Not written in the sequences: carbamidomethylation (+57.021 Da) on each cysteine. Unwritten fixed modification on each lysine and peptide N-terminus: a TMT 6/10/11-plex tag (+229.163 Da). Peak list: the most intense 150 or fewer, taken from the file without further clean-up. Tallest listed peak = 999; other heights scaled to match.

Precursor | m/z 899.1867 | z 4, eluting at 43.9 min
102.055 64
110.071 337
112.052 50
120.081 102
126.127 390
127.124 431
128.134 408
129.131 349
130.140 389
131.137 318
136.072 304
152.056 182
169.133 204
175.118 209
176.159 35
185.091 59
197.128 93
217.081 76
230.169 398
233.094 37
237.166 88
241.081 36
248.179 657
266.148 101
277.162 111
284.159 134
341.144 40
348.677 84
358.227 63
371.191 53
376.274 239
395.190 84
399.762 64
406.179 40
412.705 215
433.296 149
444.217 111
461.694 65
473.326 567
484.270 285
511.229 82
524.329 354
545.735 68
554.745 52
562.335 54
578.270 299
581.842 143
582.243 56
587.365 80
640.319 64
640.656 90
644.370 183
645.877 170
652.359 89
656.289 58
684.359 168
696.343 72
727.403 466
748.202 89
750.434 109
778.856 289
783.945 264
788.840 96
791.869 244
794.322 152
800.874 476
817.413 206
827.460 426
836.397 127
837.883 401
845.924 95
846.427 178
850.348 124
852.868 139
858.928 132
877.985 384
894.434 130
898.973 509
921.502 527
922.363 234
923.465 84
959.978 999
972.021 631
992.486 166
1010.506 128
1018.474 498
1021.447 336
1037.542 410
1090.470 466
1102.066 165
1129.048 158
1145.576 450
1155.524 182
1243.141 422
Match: QGS(+79.97)PDQVSPVSEMTSTSLYQDKQEGK
How sure: 99%
Chemical formula: C141[13C]12H249N35[15N]3O56PS
Calculated monoisotopic mass: 3592.7577 Da
Mass error: -11.1 ppm
Bonds covered: 19 of 25
Measured neutral mass: 3592.718 Da
Annotated peaks: 376.27 y1, 433.30 y2, 562.34 y3, 524.33 y5^2, 581.84 y6^2, 645.88 y7^2, 727.40 y8^2, 783.95 y9^2, 827.46 y10^2, 877.99 y11^2, 921.50 y12^2, 972.02 y13^2, 1037.54 y14^2, 1102.07 y15^2, 1145.58 y16^2, 358.23 b1, 582.24 b3, 794.32 b5, 1021.45 b7, 484.27 b3-H3PO4, 696.34 b5-H3PO4, 923.47 b7-H3PO4, 1010.51 b8-H3PO4, 1090.47 b8-H2O, 266.15 int VSP-H2O, 284.16 int VSP, 341.14 int PDQ, 371.19 int SPVS, 102.06 E immonium, 136.07 Y immonium, 230.17 tag ion, 126.13 tag reporter, 127.12 tag reporter, 128.13 tag reporter, 129.13 tag reporter, 130.14 tag reporter, 131.14 tag reporter

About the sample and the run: Source species: Homo sapiens. The study compares two structurally related multi-kinase inhibitors, foretinib and cabozantinib, in lung cancer cells to explain their different anticancer activity. This dataset holds IMAC phosphoproteomics of H1155 cells treated with either drug or DMSO in duplicate, with all six samples combined in one TMT 6-plex pool and split into fractions. Sample conditions: strain: NCI-H1155; material: cells; health: lung cancer cell line; dose: 1 µM; time: 3 h; extract: IMAC phosphopeptide enrichment; tmt channels: DMSO vehicle, foretinib, cabozantinib (duplicates each). The protease here was trypsin. Instrument for these spectra: Q Exactive.